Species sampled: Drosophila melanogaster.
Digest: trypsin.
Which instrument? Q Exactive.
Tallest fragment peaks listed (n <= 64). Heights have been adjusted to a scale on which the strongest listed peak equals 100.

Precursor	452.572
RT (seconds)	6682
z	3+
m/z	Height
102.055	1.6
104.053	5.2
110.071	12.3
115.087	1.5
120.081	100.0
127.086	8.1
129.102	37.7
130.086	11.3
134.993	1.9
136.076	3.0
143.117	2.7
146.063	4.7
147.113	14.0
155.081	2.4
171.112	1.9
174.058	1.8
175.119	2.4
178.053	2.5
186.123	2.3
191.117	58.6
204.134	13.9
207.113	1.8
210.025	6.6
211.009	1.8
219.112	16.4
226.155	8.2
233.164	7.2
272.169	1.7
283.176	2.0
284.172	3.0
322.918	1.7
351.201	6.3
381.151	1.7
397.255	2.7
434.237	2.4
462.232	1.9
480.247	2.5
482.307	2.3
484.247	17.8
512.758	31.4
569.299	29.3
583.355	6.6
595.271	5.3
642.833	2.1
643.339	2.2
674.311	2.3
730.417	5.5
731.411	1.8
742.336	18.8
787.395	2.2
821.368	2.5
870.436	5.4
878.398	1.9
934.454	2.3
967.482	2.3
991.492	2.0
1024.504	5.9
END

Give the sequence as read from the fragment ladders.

The neutral mass is 1354.694 Da for the 3+ precursor at m/z 452.572.

y-ion series, C-terminus onward, starting at 19.018 (water plus a proton):
y1 147.113: +128.095 = K
y2 204.134: +57.021 = G
y3 351.201: +147.067 = F
y4 480.247: +129.046 = E
y5 595.271: +115.024 = D
y6 742.336: +147.065 = F
y7 870.436: +128.100 = K
y8 967.482: +97.046 = P
y9 1024.504: +57.022 = G
Last y -> MH+ (whole peptide): 331.20 = an open gap

These steps get as far as <331.20>GPKFDEFGK, leaving the gaps open.

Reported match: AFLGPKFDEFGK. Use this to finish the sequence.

331.20 Da is AFL, whose residues add up to 331.190.
Peptide mass: 1354.692 Da (calculated).

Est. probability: 0.99
Peak annotations:
imm. E 102.055
imm. F 120.081
GP-CO internal 127.086
y1-H2O 129.102
y1-NH3 130.086
LG-CO internal 143.117
y1 147.113
GP internal 155.081
LG internal 171.112
y2-H2O 186.123
a2 191.117
y2 204.134
b2 219.112
PK internal 226.155
GPK internal 283.176
y3 351.201
y4-H2O 462.232
y4 480.247
y8++ 484.247
y9++ 512.758
y10++ 569.299
y5 595.271
y11++ 642.833
y11++ 13C 643.339
y6 742.336
y7 870.436
y8 967.482
y9 1024.504